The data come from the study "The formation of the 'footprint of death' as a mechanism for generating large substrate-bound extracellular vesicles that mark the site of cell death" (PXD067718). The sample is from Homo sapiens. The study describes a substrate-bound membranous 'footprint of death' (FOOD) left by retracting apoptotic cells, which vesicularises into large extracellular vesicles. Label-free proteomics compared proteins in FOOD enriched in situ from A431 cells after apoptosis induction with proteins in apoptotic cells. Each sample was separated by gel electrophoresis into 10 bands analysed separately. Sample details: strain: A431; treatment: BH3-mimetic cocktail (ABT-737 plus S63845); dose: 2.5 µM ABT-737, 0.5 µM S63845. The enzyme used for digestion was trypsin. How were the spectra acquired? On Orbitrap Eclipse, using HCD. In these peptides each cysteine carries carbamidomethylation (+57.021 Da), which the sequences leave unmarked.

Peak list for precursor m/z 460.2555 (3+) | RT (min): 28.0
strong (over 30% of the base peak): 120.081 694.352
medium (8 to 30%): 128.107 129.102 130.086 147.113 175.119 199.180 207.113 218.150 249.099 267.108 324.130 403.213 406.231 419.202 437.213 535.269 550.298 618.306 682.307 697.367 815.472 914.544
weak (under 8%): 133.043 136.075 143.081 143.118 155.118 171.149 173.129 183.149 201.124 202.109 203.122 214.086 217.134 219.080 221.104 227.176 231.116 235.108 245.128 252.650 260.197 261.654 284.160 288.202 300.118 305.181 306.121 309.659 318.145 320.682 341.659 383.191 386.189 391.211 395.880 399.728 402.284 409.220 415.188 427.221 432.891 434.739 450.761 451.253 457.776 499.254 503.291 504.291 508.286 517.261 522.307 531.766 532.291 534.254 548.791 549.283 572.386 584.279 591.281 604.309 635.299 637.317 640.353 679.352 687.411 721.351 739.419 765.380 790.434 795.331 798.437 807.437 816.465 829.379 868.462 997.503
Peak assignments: 129.102: y1-H2O, 147.113: y1, 130.086: y1-NH3, 218.150: y2, 173.129: a2, 640.353: y5, 503.291: y4, 201.124: b2, 739.419: b7, 434.739: y7^2, 320.682: y5^2, 868.462: y7
Ranking:
1) TVGPRLDHERAK	probable, 90%
Chemical formula: C58H99N21O18; Calculated mass: 1377.7477 Da; Precursor error: -2.2 ppm; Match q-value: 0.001; Species: Homo sapiens; Precursor neutral mass: 1377.745 Da; Residues whose order the peaks leave open: T1-V2, G3-R5, L6-D7, E9-R10